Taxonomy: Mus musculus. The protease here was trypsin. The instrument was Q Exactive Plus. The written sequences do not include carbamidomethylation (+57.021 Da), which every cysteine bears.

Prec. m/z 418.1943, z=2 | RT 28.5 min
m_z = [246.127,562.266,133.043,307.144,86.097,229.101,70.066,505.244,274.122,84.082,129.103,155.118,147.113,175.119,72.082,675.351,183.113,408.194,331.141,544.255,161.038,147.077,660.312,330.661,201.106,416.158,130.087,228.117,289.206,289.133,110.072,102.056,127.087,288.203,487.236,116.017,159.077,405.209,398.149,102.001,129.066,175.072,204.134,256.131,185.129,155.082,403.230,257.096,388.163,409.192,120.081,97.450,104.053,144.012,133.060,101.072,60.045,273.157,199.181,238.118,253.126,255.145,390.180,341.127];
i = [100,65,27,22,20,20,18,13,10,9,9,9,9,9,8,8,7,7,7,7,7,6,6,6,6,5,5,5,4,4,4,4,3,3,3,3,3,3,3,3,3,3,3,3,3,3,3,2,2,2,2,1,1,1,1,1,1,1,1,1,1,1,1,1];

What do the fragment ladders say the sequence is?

The precursor sits at m/z 418.1943 with charge 2+, so the neutral mass is 834.374 Da.

We read the y series from the C-terminus, starting from water plus a proton (19.018):
y1 147.113: +128.095 = K
y2 307.144: +160.031 = C(+57.02)
y3 408.194: +101.050 = T
y4 505.244: +97.050 = P
y5 562.266: +57.022 = G
y6 675.351: +113.085 = L/I
Step from the final y ion to the whole peptide (MH+): 160.03 = C(+57.02)

b series, reading in from the N-terminus, initial value a proton (1.007):
b2 274.122: +273.115 = a gap consistent with C(+57.02) + L/I, or S + W
b3 331.141: +57.019 = G

Match = CLGPTCK, mass (calc.) = 834.373 Da. The ladders do not distinguish L from I.

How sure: almost certain
Peak assignments: 70.066 is P immonium | 84.082 is K-NH3 immonium | 86.097 is L/I immonium | 127.087 is int(GP-CO) | 129.103 is y1-H2O | 130.087 is y1-NH3 | 133.043 is a1 | 147.113 is y1 | 155.082 is int(GP) | 238.118 is int(GPT-H2O) | 246.127 is a2 | 253.126 is y4++ | 256.131 is int(GPT) | 274.122 is b2 | 289.133 is y2-H2O | 307.144 is y2 | 331.141 is b3 | 390.180 is y3-H2O | 408.194 is y3 | 409.192 is precursor-H2O++ | 416.158 is int(GPTC) | 487.236 is y4-H2O | 505.244 is y4 | 544.255 is y5-H2O | 562.266 is y5 | 675.351 is y6